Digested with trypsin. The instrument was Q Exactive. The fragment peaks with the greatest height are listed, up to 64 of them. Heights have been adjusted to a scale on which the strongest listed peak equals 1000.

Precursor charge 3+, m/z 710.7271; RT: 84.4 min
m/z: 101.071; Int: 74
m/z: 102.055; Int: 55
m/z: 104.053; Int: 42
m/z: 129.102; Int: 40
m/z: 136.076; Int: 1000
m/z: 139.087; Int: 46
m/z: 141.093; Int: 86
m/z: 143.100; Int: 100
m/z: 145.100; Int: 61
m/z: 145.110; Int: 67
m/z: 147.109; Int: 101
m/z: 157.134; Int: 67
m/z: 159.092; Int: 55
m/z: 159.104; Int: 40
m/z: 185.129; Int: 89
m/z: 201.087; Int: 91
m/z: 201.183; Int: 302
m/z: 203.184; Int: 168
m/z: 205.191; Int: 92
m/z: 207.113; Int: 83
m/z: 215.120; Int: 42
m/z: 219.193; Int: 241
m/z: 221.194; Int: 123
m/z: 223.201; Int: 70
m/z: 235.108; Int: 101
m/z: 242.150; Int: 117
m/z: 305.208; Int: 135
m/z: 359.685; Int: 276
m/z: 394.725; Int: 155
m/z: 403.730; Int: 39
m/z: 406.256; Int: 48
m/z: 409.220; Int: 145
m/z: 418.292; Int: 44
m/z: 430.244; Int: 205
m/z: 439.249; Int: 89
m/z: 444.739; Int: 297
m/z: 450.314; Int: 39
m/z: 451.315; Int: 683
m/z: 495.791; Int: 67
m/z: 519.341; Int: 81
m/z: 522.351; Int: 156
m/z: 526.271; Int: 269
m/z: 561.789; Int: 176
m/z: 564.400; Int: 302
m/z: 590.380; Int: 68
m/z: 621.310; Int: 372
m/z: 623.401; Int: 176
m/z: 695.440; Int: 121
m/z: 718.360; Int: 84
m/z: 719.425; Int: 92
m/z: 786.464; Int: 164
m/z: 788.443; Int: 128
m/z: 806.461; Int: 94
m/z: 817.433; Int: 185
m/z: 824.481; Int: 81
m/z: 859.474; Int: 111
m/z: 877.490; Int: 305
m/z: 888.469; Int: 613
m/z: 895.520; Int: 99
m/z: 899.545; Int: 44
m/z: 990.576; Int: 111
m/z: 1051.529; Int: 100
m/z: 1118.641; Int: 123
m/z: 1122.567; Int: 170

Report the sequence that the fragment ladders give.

Given a precursor m/z of 710.7271 and a charge of 3+, the neutral mass equals 2129.159 Da.

y-ion series, C-terminus onward, starting at 19.018 (water plus a proton):
y1 451.315: +432.297 = K(+304.21)
y2 564.400: +113.085 = L/I
y3 695.440: +131.040 = M
y4 824.481: +129.041 = E
y5 895.520: +71.039 = A
Taking the last y ion from MH+ leaves 1234.65 = an open gap

The b series goes from the N-terminus, and its starting value is a proton (1.007):
b 621.310: +620.303 = an open gap
b 718.360: +97.050 = P
b 817.433: +99.073 = V
b 888.469: +71.036 = A
b 1051.529: +163.060 = Y
b 1122.567: +71.038 = A

Between the cleavages of b 1122.567 and y 895.520, by the precursor mass: 113.09 = L/I

Result: [gap 620.303]PVAYALAEMLK[iTRAQ8plex], incomplete where a mass is shown. Any L could be I.

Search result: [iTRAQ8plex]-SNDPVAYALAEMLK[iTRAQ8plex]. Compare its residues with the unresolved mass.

620.303 = [iTRAQ8plex]-SND (calculated 620.307)
Its calculated mass is 2129.165 Da, and the precursor gives 2129.159.

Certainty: almost certain, 99%
Matched peaks:
102.055: immonium E
104.053: immonium M
136.076: immonium Y
157.134: internal AL-CO
185.129: internal AL
201.087: internal AE
207.113: internal AY-CO
235.108: internal AY
451.315: y1
564.400: y2
621.310: b3
695.440: y3
718.360: b4
817.433: b5
824.481: y4
888.469: b6
895.520: y5
1051.529: b7
1122.567: b8